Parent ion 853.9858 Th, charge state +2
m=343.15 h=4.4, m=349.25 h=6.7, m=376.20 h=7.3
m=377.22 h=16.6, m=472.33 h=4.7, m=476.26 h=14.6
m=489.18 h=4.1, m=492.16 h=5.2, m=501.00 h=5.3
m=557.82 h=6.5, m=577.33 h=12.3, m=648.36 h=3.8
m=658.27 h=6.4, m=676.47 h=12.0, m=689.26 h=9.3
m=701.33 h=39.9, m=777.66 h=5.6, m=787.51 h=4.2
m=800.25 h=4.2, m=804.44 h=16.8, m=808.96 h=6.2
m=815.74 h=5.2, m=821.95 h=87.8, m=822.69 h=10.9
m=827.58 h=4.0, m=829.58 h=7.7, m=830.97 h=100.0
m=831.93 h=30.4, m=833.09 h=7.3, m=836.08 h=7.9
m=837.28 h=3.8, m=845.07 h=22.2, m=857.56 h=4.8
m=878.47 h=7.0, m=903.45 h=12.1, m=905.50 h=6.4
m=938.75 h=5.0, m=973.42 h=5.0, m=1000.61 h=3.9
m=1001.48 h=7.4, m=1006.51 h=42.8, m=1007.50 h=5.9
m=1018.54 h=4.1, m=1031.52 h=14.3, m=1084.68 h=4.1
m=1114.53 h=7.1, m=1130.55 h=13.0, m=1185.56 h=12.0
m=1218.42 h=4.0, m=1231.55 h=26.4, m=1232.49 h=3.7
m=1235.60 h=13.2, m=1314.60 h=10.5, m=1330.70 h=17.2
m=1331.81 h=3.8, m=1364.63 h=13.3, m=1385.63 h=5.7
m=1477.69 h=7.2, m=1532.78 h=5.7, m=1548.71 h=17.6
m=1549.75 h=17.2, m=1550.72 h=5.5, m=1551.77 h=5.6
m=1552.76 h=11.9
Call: [+229.1629]-FVTVQTIS[+27.9949]GTGALR
Match confidence: low
Alternative assignments: [+229.1629]-FVTVQTISGT[+27.9949]GALR - very low
Localization is not certain.
Protein match: Aspartate aminotransferase, mitochondrial (GOT2, P00505) | Position in protein: 126-139 | Protein's organism: Homo sapiens
Assigned peaks for the leading candidate:
349.25	a1
377.22	b1
476.26	b2
577.33	b3
648.36	a4
658.27	b4-H2O
676.47	b4
689.26	y7
787.51	b5-NH3
804.44	b5
845.07	parent-H2O(2+)
903.45	y9
905.50	b6
1000.61	b7-H2O
1001.48	b7-NH3
1018.54	b7
1031.52	y10
1130.55	y11
1231.55	y12
1232.49	y12 iso1
1330.70	y13
1532.78	b13

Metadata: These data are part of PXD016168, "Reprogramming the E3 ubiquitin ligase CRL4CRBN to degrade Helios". The biological source of the sample is Homo sapiens. Sample details: run type: fraction series; strain: Jurkat; material: cells; health: T-cell acute lymphoblastic leukemia cell line; time: 4 hours; tmt channels: vehicle (DMSO) x3, ALV1 1 µM, ALV2 1 µM; fraction: 2. Proteins were digested with trypsin. The instrument in this experiment was Orbitrap Fusion Lumos; ions were fragmented by CID. Fragment m/z values are accurate only to about 0.5.